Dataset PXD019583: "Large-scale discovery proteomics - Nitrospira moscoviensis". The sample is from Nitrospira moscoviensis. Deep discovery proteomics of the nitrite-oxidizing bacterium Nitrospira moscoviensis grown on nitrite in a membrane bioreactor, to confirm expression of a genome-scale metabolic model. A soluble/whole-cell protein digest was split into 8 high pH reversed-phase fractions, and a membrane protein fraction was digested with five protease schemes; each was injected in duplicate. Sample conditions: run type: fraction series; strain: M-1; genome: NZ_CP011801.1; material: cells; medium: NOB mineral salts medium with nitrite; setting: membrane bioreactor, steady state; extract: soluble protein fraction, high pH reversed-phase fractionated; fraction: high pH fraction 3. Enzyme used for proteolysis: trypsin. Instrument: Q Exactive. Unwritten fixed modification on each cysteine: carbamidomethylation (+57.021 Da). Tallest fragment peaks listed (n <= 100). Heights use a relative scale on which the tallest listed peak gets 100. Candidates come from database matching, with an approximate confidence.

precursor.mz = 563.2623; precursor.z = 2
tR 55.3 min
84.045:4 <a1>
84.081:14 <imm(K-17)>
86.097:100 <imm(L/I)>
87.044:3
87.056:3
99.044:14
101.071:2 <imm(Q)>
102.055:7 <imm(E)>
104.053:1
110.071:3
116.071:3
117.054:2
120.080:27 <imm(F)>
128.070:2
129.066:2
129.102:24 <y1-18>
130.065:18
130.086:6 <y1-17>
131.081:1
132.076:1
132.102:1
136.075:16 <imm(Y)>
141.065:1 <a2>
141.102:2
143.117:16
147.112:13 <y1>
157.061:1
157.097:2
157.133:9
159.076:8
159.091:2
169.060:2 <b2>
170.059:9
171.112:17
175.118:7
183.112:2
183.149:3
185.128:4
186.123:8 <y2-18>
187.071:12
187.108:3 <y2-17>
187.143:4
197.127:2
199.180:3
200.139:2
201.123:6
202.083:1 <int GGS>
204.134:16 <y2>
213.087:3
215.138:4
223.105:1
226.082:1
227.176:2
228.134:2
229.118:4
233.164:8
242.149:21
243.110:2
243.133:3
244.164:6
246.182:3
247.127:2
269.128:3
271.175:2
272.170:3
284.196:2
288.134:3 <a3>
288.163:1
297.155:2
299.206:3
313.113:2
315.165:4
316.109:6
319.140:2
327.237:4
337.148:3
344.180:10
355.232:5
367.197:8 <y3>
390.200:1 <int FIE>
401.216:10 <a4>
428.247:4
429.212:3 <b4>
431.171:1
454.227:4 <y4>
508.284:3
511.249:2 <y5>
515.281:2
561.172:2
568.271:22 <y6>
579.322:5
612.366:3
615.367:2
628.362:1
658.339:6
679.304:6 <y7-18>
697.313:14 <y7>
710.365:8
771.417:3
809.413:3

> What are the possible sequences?
(pyro)-QGFIEGGSYGK
Reliability: 0.99
Probably co-isolated: AVALIGKEPDL, 2+, precursor 563.33. Ions: y1 132.102, b2 171.112, b3 242.149, y2 247.127, y3 344.180, b4 355.232, y6 658.339, y7 771.417